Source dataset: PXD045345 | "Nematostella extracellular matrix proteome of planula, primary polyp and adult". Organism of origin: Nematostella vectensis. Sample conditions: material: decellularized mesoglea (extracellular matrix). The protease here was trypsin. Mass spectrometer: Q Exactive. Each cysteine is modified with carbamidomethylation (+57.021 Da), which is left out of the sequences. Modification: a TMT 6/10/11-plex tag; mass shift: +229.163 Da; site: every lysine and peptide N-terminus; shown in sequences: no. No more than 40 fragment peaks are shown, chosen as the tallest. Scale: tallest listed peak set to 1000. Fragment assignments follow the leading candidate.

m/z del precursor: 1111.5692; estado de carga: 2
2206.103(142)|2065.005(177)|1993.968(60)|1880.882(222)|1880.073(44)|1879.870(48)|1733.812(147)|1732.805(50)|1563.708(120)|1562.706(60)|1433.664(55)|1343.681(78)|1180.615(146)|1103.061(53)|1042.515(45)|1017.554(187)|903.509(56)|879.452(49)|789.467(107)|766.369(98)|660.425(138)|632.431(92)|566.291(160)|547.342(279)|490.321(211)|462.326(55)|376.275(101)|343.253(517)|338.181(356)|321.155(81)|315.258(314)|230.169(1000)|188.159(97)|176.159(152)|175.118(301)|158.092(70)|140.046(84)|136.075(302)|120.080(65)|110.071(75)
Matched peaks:
- 175.118: y1 +R
- 338.181: y2 +Y
- 566.291: y4 +VE
- 766.369: y6 +AE
- 879.452: y7 +I
- 1042.515: y8 +Y
- 1433.664: y11 +NNY
- 1562.706: y12 +E
- 1732.805: y14 +GI
- 1879.870: y15 +F
- 343.253: b1 +L
- 490.321: b2 +F
- 547.342: b3 +G
- 660.425: b4 +I
- 789.467: b5 +E
- 903.509: b6 +N
- 1017.554: b7 +N
- 1180.615: b8 +Y
- 1343.681: b9 +Y
- 158.092: y1-NH3
- 321.155: y2-NH3
- 315.258: a1
- 462.326: a2
- 632.431: a4
- 1103.061: precursor-NH3 2+
- 120.080: immonium F
- 136.075: immonium Y
- 230.169: tag ion
What it could be: {"LFGIENNYYIAEVEYR": "99%"}
Mods: only the fixed ones | Theoretical neutral mass: 2221.1258 Da | Intensity explained: 78% | Bonds covered: 13 of 15 | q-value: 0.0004 | Organism: Nematostella vectensis | Order not shown by the fragments: A11-E12, V13-E14